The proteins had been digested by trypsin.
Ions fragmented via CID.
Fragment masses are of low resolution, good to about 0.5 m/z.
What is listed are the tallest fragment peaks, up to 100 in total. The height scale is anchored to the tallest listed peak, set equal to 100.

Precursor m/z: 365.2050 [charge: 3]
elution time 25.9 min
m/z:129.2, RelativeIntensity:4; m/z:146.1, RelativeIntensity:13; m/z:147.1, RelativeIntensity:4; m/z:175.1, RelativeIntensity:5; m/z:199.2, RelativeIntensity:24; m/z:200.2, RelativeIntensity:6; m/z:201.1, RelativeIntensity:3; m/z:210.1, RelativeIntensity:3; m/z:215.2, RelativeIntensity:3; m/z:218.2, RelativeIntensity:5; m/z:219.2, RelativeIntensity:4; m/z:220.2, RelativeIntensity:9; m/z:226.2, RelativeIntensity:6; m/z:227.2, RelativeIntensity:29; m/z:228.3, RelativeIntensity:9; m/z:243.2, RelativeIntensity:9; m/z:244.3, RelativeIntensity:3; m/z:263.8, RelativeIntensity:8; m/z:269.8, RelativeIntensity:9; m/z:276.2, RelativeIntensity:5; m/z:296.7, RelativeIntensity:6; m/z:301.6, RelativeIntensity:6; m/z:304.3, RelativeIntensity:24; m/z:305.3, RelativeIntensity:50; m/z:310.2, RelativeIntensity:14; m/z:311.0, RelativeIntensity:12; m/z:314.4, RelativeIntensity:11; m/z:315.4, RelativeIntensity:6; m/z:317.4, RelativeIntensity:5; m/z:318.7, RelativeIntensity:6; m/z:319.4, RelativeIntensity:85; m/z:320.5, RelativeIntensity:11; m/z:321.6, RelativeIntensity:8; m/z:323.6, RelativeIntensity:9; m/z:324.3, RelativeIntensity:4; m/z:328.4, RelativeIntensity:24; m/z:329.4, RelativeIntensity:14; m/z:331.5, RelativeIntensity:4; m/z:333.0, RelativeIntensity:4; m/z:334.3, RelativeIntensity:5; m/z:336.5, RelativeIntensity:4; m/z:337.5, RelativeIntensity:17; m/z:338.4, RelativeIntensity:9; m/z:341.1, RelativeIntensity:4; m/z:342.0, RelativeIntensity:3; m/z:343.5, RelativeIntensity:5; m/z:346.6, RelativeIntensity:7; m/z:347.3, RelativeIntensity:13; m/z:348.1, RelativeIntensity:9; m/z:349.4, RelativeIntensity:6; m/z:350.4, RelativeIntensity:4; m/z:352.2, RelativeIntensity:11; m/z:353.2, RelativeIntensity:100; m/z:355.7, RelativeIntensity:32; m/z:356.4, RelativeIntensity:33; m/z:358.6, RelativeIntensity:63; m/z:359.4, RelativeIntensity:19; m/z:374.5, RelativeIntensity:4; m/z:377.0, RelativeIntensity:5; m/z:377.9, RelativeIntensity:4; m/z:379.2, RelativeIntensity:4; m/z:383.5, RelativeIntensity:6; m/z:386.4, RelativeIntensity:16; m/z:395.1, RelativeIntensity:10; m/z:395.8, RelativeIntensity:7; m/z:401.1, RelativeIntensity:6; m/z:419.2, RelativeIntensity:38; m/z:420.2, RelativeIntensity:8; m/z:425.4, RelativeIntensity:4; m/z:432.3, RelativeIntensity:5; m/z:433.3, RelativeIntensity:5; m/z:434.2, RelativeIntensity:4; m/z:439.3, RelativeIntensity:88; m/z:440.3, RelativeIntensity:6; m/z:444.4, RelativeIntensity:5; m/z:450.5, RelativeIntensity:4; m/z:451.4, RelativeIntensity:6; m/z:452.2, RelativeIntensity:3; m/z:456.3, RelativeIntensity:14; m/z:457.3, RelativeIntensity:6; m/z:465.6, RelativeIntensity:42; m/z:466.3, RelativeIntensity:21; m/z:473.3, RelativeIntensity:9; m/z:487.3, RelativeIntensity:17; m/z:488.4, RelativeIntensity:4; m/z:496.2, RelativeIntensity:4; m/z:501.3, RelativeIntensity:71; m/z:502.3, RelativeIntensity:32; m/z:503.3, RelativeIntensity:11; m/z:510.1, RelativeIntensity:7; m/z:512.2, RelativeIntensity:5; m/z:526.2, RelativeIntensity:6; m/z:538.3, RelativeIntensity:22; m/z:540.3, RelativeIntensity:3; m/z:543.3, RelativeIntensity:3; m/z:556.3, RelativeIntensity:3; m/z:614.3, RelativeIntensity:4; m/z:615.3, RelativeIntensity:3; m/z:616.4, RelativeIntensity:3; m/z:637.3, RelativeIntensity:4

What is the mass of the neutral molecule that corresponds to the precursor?
1092.593 Da, found by subtracting 1.00728 from the m/z and multiplying the difference by 3.

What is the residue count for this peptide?
Number of residues: 9.

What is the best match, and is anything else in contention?
EKINAVYTR
Probability correct: 85%

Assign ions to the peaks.
y1 at 175.1 | y2 at 276.2 | y3 at 439.3 | y3 2+ at 220.2 | y4 at 538.3 | y5 2+ at 305.3 | y7 2+ at 419.2 | b4 2+ at 243.2 | b5 at 556.3 | b6 2+ at 328.4 | b6-H2O 2+ at 319.4 | y4 2+ or b5-H2O 2+ at 269.8 | b3-H2O or y6-H2O 2+ at 353.2 | p-H2O 3+ at 359.4 | y3 M+1 at 440.3

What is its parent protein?
Small ribosomal subunit protein uS15m (A0A8W8J3R2), residues 319 to 327; the same sequence is also encoded elsewhere (other genes: 2).

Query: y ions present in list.
y1, y2, y3, y4, y5 and y7.

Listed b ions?
b4, b5 and b6.

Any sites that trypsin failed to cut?
1 missed: after K2.